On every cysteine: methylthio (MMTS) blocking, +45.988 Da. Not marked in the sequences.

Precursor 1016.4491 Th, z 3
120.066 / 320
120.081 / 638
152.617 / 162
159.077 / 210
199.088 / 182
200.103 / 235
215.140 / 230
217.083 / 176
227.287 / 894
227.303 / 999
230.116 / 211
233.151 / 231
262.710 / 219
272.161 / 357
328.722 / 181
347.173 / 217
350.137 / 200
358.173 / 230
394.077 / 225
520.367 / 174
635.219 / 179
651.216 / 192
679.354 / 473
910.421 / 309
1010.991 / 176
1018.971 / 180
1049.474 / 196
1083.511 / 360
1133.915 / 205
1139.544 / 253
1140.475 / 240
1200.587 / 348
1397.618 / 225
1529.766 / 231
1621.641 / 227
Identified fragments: 120.066 (y_1), 233.151 (y_2), 159.077 (b_2), 230.116 (b_3), 358.173 (b_4), 679.354 (b_7), 1200.587 (b_12), 1018.971 (b_20 2+), 1139.544 (b_22 2+), 215.140 (y_2-H2O), 272.161 (y_3-H2O), 347.173 (internal FAQ), 350.137 (internal SDF), 394.077 (internal CED), 120.081 (immonium F)
Hits:
1. TGAQAIHPGYGFLSESSDFAQLCEDSGLT (90%)
Formula: C131H195N33O47S2; Calculated mass: 3046.3325 Da; Precursor error: -2.3 ppm; Bond coverage: 9 of 28; Order taken from the database: T1-G2, A5-H7, P8-F12, L13-A20, Q21-L22, C23-G27

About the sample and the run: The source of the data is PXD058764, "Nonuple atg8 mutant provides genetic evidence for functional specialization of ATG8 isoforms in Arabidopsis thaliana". The specimen is from Arabidopsis thaliana. Conditions of this sample: strain: Col-0; material: seedlings, 7-day-old; extract: streptavidin pull-down of biotinylated proteins, on-bead trypsin digest. Protease: trypsin. Instrument: Orbitrap Exploris 480; fragmentation: HCD.